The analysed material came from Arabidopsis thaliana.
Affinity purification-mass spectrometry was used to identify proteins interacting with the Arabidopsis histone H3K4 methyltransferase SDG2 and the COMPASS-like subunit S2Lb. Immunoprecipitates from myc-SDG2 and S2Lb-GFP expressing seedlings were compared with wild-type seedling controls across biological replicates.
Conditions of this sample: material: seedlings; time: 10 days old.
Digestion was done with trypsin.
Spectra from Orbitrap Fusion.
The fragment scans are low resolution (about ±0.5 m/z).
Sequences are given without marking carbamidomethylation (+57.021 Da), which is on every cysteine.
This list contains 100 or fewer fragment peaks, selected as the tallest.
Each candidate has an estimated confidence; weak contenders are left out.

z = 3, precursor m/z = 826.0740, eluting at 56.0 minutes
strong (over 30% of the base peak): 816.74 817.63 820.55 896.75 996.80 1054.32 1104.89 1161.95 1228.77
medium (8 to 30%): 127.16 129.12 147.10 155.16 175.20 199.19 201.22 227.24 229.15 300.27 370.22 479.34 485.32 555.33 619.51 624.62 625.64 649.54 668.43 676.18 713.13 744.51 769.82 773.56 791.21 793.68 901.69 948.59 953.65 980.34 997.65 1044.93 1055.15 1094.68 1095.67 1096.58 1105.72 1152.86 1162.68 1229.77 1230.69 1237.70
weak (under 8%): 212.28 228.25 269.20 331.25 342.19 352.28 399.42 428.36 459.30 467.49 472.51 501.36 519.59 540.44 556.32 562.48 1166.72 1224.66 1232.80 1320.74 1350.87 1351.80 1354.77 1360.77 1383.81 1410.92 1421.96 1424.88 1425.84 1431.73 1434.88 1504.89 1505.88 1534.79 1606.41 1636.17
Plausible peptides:
1. GPNTDSLADALAIAQHHDAVSGTSK [secure]
Chemical formula: C103H166N32O39; Calculated mass: 2475.1990 Da; Matched intensity: 36%; Backbone bonds with an ion: 12 of 24; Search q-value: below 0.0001; Precursor neutral mass: 2475.200 Da; Order not shown by the fragments: G1-P2, S6-L7, A8-A10, L11-A12, Q15-D18, A19-V20, S21-S24
Peaks accounted for: 147.10 = y1, 479.34 = y5, 649.54 = y7, 1166.72 = y11, 1237.70 = y12, 619.51 = y12^2, 1350.87 = y13, 676.18 = y13^2, 1534.79 = y15, 896.75 = y18^2, 996.80 = y20^2, 1054.32 = y21^2, 1104.89 = y22^2, 1161.95 = y23^2, 155.16 = b2, 269.20 = b3, 370.22 = b4, 485.32 = b5, 129.12 = y1-H2O, 352.28 = b4-H2O, 127.16 = a2, 342.19 = a4, 1351.80 = y13 M+1